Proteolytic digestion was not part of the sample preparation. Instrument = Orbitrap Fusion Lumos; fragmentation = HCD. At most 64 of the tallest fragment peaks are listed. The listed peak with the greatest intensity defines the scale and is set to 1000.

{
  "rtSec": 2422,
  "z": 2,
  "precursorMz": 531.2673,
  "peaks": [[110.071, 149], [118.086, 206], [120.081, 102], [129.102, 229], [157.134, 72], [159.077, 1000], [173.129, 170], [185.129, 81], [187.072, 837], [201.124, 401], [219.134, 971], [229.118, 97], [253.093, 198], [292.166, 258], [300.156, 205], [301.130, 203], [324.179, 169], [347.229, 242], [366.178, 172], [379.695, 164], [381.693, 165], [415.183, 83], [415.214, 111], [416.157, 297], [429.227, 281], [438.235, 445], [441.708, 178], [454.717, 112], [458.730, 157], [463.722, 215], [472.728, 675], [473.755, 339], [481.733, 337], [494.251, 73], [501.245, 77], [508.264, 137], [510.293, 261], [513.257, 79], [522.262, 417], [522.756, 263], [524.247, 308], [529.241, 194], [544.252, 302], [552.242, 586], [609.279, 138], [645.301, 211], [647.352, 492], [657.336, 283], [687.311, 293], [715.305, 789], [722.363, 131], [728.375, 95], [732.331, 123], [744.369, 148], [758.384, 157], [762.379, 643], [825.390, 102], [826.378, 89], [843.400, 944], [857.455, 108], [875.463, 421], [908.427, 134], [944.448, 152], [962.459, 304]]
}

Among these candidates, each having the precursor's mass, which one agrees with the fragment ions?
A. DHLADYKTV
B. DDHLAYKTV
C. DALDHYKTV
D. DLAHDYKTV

C fits best. Matched b and y ions stand at 12 for A, 10 for B, 19 for C and 14 for D.

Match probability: 0.99
Fragment matches: y_1 = 118.09, y_2 = 219.13, y_3 = 347.23, y_4 = 510.29, y_5 = 647.35, y_5++ = 324.18, y_6 = 762.38, y_6++ = 381.69, y_7 = 875.46, y_7++ = 438.24, y_8++ = 473.76, b_2 = 187.07, b_3 = 300.16, b_4 = 415.18, b_5 = 552.24, b_6 = 715.31, b_7 = 843.40, b_8 = 944.45, b_8++ = 472.73, y_2-H2O = 201.12, y_6-H2O = 744.37, y_7-H2O = 857.46, y_7-H2O++ = 429.23, b_7-H2O = 825.39, b_7-NH3 = 826.38, b_8-H2O++ = 463.72, a_2 = 159.08, a_5 = 524.25, a_6 = 687.31, parent-H2O++ = 522.26, parent-NH3++ = 522.76, internal AL-CO = 157.13, internal AL = 185.13, internal LD = 229.12, internal DH = 253.09, internal YK = 292.17, internal HY = 301.13, internal LDH = 366.18, internal DHY = 416.16, internal LDHY = 529.24, internal DHYK = 544.25, imm(H) = 110.07